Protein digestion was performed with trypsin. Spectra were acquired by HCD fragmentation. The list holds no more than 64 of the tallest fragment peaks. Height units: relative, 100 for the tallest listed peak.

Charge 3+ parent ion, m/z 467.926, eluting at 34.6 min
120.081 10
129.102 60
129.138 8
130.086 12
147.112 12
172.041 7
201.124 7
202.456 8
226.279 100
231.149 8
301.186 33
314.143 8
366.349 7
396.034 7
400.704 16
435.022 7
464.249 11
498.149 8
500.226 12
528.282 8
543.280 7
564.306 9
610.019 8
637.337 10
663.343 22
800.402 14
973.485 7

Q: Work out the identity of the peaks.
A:
m/z 147.112: y(1) +K
m/z 301.186: y(3) +PG
m/z 464.249: y(4) +Y
m/z 663.343: y(6) +AQ
m/z 800.402: y(7) +H
m/z 400.704: y(7) 2+
m/z 528.282: y(10) 2+ +AAI
m/z 637.337: y(12) 2+ +FA
m/z 129.102: y(1)-H2O
m/z 130.086: y(1)-NH3
m/z 500.226: int. HAQY
m/z 120.081: immonium F

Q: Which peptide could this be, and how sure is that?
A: KFAAAIHAQYPGK [99%]

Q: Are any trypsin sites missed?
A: It contains 1, located after K1.

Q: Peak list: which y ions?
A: y1, y3, y4, y6, y7, y10 and y12.

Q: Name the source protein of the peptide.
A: isocitrate lyase (CHLRE_06g282800v5, A8J244, Chlamydomonas reinhardtii), residues 283 to 295 (shared; other genes: 1).